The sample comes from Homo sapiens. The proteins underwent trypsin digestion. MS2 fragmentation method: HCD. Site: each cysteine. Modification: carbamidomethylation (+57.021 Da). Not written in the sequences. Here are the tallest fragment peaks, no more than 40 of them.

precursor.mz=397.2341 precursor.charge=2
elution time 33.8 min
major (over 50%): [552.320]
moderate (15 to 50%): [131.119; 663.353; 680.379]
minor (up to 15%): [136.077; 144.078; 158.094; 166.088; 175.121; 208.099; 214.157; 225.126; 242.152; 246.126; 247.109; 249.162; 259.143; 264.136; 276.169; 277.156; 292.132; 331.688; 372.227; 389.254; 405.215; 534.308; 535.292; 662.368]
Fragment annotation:
136.077	imm Y
158.094	y(1)-NH3
175.121	y(1)
214.157	a(2)
225.126	b(2)-NH3
242.152	b(2)
249.162	int(YL-CO)
259.143	y(2)-NH3
264.136	int(QY-CO)
276.169	y(2)
277.156	int(YL)
292.132	int(QY)
331.688	y(5)-H2O^2
372.227	y(3)-NH3
389.254	y(3)
405.215	b(3)
534.308	y(4)-H2O
535.292	y(4)-NH3
552.320	y(4)
662.368	y(5)-H2O
663.353	y(5)-NH3
680.379	y(5)
Putative IDs: {"IQYLTR": "90%", "IQYITR": "10%"}
Error: +5.4 ppm
Intensity explained: 91%
Bonds covered: 5 of 5
Precursor neutral mass: 792.454 Da
Order not shown by the fragments: none